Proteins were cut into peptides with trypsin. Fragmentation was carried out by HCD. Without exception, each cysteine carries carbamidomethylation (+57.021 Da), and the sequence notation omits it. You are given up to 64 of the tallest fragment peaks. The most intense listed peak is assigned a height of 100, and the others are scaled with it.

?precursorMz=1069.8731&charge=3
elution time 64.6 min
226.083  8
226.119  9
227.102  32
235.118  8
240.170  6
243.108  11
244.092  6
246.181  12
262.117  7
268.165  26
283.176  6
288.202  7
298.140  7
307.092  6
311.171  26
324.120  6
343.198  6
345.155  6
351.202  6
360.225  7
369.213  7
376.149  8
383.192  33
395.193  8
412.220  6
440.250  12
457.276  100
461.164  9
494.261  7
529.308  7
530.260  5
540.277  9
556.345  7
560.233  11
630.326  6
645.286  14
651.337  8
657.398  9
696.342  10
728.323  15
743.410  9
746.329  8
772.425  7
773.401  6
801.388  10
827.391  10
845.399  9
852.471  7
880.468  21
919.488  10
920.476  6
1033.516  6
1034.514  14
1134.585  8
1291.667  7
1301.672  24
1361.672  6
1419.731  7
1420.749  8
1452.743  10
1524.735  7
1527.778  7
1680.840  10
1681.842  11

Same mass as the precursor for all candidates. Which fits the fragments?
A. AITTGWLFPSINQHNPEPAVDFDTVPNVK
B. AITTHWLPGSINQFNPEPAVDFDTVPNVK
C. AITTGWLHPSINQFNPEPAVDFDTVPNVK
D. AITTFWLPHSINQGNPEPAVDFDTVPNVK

Option C. b and y ions that find a matching peak: 14 for A, 15 for B, 17 for C and 12 for D.

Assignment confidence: 99%
Annotated peaks: [(227.102, "PE internal"), (235.118, "HP internal"), (243.108, "NQ internal"), (246.181, "y2"), (262.117, "FN internal"), (268.165, "b3-H2O"), (298.140, "EPA internal"), (311.171, "VPN internal"), (343.198, "y3-NH3"), (345.155, "TGW internal"), (360.225, "y3"), (369.213, "b4-H2O"), (383.192, "PAVD internal"), (395.193, "PEPA internal"), (412.220, "PSIN internal"), (440.250, "y4-NH3"), (457.276, "y4"), (494.261, "PEPAV internal"), (530.260, "PAVDF internal"), (540.277, "PSINQ internal"), (556.345, "y5"), (630.326, "b6"), (645.286, "PAVDFD internal"), (651.337, "y12(2+)"), (657.398, "y6"), (743.410, "b7"), (772.425, "y7"), (852.471, "a8"), (880.468, "b8"), (919.488, "y8"), (1034.514, "y9"), (1291.667, "b12"), (1301.672, "y12"), (1419.731, "b13"), (1452.743, "y26-H2O(2+)"), (1527.778, "y14"), (1680.840, "b15"), (1681.842, "b15+i")]